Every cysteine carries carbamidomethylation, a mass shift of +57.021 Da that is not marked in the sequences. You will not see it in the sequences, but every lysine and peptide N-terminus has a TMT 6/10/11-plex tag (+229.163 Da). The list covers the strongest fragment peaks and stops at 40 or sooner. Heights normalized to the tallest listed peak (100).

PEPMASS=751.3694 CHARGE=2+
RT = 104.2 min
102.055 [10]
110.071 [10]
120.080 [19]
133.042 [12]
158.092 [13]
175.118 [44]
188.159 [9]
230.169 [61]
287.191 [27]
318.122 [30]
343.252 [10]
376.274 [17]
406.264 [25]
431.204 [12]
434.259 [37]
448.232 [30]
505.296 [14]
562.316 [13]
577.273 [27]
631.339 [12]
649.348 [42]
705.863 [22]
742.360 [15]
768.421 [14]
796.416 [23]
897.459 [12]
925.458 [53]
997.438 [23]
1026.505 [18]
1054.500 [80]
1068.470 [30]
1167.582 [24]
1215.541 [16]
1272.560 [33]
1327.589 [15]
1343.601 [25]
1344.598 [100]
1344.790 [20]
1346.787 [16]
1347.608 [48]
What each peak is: 175.118 (y1+ +R), 448.232 (y3+ +LC), 577.273 (y4+ +E), 997.438 (y8+), 1068.470 (y9+ +A), 1215.541 (y10+ +F), 287.191 (b1+ +G), 434.259 (b2+ +F), 505.296 (b3+ +A), 562.316 (b4+ +G), 649.348 (b5+ +S), 796.416 (b6+ +F), 925.458 (b7+ +E), 1054.500 (b8+ +E), 1167.582 (b9+ +L), 158.092 (y1-NH3+), 318.122 (y2-NH3+), 431.204 (y3-NH3+), 631.339 (b5-H2O+), 406.264 (a2+), 768.421 (a6+), 897.459 (a7+), 1026.505 (a8+), 742.360 (parent-H2O++), 102.055 (imm(E)), 120.080 (imm(F)), 133.042 (imm(C(cam))), 230.169 (cleaved tag)
Candidate sequences:
#1 GFAGSFEELCR	near certain
Elemental formula: C63[13C]4H101N16[15N]O20S
Error: +0.6 ppm
Bond coverage: 10 of 10
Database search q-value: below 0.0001
From protein: Long-chain-fatty-acid--CoA ligase (ACSL1, A0ABI7X0R7)
Residues the ladder does not order: none

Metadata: The sample was sourced from Felis catus. Sample conditions: material: kidney cortex. Protease used: trypsin. The experiment used Orbitrap Fusion Lumos as its mass spectrometer.